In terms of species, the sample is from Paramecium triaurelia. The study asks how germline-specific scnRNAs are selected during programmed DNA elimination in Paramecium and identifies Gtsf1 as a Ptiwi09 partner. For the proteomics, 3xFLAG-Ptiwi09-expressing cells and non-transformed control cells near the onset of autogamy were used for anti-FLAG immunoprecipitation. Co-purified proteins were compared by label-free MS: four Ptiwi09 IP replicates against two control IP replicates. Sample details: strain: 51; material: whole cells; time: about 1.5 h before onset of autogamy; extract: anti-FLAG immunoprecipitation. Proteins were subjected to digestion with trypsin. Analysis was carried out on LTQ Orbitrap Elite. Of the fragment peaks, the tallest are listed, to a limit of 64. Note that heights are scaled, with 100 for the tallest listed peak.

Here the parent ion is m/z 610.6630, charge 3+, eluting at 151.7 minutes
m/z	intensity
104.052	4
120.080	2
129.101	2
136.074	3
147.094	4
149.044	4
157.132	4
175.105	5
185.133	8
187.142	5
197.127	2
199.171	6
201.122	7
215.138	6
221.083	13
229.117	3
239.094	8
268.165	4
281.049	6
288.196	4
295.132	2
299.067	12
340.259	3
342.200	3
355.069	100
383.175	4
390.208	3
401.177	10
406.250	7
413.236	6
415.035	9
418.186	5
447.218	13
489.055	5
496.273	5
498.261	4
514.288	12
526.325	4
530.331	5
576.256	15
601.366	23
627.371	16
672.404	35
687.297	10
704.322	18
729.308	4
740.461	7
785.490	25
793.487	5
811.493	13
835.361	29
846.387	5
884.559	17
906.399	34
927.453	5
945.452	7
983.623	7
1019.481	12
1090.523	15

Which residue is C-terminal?
K, lysine.

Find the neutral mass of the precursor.
In daltons, 1828.967, from (m/z − 1.00728) × 3.

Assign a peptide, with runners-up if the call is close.
#1 LTALDIIALAMQEGNEK (99%)

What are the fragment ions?
447.218 (y4), 576.256 (y5), 704.322 (y6), 835.361 (y7), 418.186 (y7 2+), 906.399 (y8), 1019.481 (y9), 1090.523 (y10), 215.138 (b2), 514.288 (b5), 627.371 (b6), 740.461 (b7), 811.493 (b8), 129.101 (y1-H2O), 687.297 (y6-NH3), 197.127 (b2-H2O), 268.165 (b3-H2O), 496.273 (b5-H2O), 793.487 (b8-H2O), 187.142 (a2), 342.200 (int. LDI), 413.236 (int. ALDI), 104.052 (immonium M)

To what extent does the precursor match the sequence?
Calculated m/z 610.6608 implies an error of +3.7 ppm.

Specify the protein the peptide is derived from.
RNA helicase (POCTA_138.1.T0270081, A0A8S1TFI6, Paramecium octaurelia), residues 1589 to 1605; the same sequence is also encoded elsewhere (other genes: 2).